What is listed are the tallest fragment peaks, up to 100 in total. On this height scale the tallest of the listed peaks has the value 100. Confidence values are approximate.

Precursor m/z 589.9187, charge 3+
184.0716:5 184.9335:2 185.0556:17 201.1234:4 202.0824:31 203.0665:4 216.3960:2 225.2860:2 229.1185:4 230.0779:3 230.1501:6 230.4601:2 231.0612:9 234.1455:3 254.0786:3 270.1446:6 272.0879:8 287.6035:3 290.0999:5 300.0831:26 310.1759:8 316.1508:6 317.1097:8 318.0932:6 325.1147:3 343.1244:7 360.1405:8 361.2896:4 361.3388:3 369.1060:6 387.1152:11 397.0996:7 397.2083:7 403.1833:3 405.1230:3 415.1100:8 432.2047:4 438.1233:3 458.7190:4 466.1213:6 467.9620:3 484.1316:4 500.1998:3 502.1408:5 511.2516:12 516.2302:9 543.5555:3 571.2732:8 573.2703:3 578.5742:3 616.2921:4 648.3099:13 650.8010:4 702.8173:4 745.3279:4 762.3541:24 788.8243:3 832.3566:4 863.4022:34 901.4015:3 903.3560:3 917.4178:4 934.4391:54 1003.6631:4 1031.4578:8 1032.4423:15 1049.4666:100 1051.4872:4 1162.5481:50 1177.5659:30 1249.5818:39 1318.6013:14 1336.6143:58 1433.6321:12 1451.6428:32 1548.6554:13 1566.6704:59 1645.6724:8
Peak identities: y2 (310.18); y3 (397.21); y4 (511.25); y5 (648.31); y6 (762.35); y7 (863.40); y7++ (432.20); y8 (934.44); y9 (1049.47); y10 (1162.55); y11 (1249.58); y12 (1336.61); y13 (1451.64); y14 (1566.67); b2 (202.08); b3 (317.11); y6-NH3 (745.33); y8-NH3 (917.42); y8-H2O++ (458.72); y9-H2O (1031.46); y9-NH3 (1032.44); y9-H2O++ (516.23); y10-NH3++ (573.27); y11-H2O++ (616.29); y12-H2O (1318.60); y13-H2O (1433.63); y14-H2O (1548.66); b2-H2O (184.07); b2-NH3 (185.06); b3-NH3 (300.08); b4-NH3 (415.11); b5-NH3 (502.14); internal SL (201.12); internal DS (203.07); internal LD (229.12); internal ND (230.08); internal DD (231.06); internal DSS-H2O (272.09); internal DSS (290.10); internal SLD (316.15); internal DDS (318.09); internal DSSL (403.18); internal DDSS (405.12)
Candidate: SNDDSSLDATNHNSYK
Assignment confidence: confident
Chemical formula: C70H106N22O32
Calculated monoisotopic mass: 1766.7343 Da
Explained intensity: 81%
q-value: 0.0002
Protein's organism: Saccharomyces cerevisiae
Precursor neutral mass: 1766.734 Da
Residues the ladder does not order: S1-N2, Y15-K16

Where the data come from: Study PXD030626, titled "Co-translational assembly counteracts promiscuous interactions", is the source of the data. Taxonomy: Saccharomyces cerevisiae. Conditions of this sample: material: affinity pull-down eluate. The digesting enzyme was trypsin. Mass spectrometer: Orbitrap Fusion Lumos. Processing: isotope clusters collapsed and converted to charge 1; other peaks left as measured.